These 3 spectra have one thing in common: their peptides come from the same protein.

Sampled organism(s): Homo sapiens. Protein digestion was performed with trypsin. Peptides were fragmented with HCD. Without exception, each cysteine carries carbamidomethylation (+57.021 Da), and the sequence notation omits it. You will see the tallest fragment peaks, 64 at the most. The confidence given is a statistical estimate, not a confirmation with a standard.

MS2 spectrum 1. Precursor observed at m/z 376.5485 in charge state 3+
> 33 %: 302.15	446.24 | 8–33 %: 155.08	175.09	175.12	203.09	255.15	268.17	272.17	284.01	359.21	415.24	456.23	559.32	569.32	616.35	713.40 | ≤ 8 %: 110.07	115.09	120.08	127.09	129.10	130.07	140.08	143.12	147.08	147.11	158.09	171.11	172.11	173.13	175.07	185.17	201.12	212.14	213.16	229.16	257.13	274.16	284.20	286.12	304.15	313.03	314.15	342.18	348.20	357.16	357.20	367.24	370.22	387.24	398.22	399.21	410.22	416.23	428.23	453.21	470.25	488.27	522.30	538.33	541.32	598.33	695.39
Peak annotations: y1 175.12, y2 272.17, y3 359.21, y4 446.24, y5 559.32, y6 616.35, y7 713.40, y7++ 357.20, b2 203.09, b3 302.15, b4 415.24, b6 569.32, y1-NH3 158.09, y2-NH3 255.15, y3-NH3 342.18, y4-H2O 428.23, y6-H2O 598.33, y7-H2O 695.39, y7-H2O++ 348.20, a2 175.09, a3 274.16, a4 387.24, a6 541.32, int(PG-CO) 127.09, int(AV-CO) 143.12, int(SS-CO) 147.08, int(PG) 155.08, int(AV) 171.11, int(LS-CO) 173.13, int(SS) 175.07, int(VL-CO) 185.17, int(LS) 201.12, int(VL) 213.16, int(LPG) 268.17, int(AVL) 284.20, int(VLPG) 367.24
Proposed sequence: MAVLPGLSSPR - 0.99

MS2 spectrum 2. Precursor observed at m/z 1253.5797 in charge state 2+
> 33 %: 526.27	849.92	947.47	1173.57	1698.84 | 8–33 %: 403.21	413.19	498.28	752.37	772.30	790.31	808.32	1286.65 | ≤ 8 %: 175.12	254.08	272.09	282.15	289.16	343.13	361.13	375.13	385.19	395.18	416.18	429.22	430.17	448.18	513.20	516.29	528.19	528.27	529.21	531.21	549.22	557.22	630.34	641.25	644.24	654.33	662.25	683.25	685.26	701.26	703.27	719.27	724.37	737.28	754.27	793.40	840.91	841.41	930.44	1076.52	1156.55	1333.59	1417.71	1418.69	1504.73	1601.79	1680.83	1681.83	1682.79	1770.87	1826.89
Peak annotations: y1 175.12, y2 289.16, y3 403.21, y4 516.29, y5 630.34, y6 793.40, y8 947.47, y9 1076.52, y10 1173.57, y11 1286.65, y12 1417.71, y13 1504.73, y14 1601.79, y15 1698.84, y15++ 849.92, y17 1826.89, b4 361.13, b6 549.22, b8 737.28, b9 808.32, b14 1333.59, y3-H2O 385.19, y4-H2O 498.28, y8-NH3 930.44, y10-NH3 1156.55, y15-H2O 1680.83, y15-H2O++ 840.91, y15-NH3++ 841.41, b3-H2O 272.09, b4-H2O 343.13, b6-H2O 531.21, b7-H2O 662.25, b8-H2O 719.27, b9-H2O 790.31, int(PPS) 282.15, int(PPSM) 413.19, int(PSML) 429.22, int(PPSML) 526.27, y15-H2O M+1 1681.83
Proposed sequence: DSSASTMGAPPSMLPEPGYNINNR - 0.99

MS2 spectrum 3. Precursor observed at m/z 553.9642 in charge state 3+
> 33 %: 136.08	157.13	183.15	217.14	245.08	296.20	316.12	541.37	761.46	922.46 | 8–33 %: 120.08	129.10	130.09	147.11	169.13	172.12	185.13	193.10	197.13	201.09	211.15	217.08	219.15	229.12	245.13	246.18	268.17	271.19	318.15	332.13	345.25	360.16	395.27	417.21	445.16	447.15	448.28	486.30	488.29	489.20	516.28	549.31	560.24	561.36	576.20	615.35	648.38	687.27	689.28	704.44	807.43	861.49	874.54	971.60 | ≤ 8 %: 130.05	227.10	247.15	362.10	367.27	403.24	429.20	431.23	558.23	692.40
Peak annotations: y1 147.11, y2 246.18, y3 345.25, y5 541.37, y5++ 271.19, y6 704.44, y7 761.46, y8 874.54, y9 971.60, y9++ 486.30, b2 245.13, b3 360.16, b4 489.20, b5 560.24, b6 689.28, y1-H2O 129.10, y1-NH3 130.09, a2 217.14, int(PLG) 268.17, int(PVV) 296.20, int(DEA) 316.12, int(GYP) 318.15, int(PVVV) 395.27, int(GYPV) 417.21, int(IDEA) 429.20, int(PLGY) 431.23, int(DEAE) 445.16, imm(Y) 136.08
Proposed sequence: MIDEAEPLGYPVVVK - 0.99

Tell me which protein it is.
N-acetylaspartylglutamate synthase A (RIMKLA, Q8IXN7).

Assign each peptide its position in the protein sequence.
MIDEAEPLGYPVVVK (140-154), MAVLPGLSSPR (311-321), DSSASTMGAPPSMLPEPGYNINNR (360-383).

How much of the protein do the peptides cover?
50 of 391 residues, which is 13%.